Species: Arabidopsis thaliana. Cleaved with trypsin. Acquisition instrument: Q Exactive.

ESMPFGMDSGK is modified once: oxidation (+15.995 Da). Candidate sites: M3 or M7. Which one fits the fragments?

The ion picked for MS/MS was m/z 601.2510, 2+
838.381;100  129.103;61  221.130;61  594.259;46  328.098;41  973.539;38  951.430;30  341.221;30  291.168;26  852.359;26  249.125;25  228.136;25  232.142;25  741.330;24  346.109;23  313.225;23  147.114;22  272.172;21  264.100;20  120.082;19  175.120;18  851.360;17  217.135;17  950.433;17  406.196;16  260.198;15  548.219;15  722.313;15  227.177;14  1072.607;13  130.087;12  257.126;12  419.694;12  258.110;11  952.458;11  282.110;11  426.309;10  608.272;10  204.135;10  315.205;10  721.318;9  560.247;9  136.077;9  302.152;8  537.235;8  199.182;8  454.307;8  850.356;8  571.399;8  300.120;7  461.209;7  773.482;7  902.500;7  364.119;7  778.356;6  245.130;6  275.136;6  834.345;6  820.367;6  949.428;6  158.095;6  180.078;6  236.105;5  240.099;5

site: M3 | peptide: ESM[Oxidation]PFGMDSGK. Compatible with y6 at 594.259, y7 at 741.330 and y8 at 838.381: M3. Not compatible: M7.

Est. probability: 99%
Annotation:
  147.11 y1 +K
  204.14 y2 +G
  291.17 y3 +S
  406.20 y4 +D
  537.24 y5 +M
  594.26 y6 +G
  741.33 y7 +F
  838.38 y8 +P
  419.69 y8^2+
  364.12 b3 +ESM[Oxidation]
  129.10 y1-H2O
  130.09 y1-NH3
  820.37 y8-H2O
  300.12 b3-CH4SO
  346.11 b3-H2O
  302.15 internal PFG
  548.22 internal PFGMD
  120.08 F immonium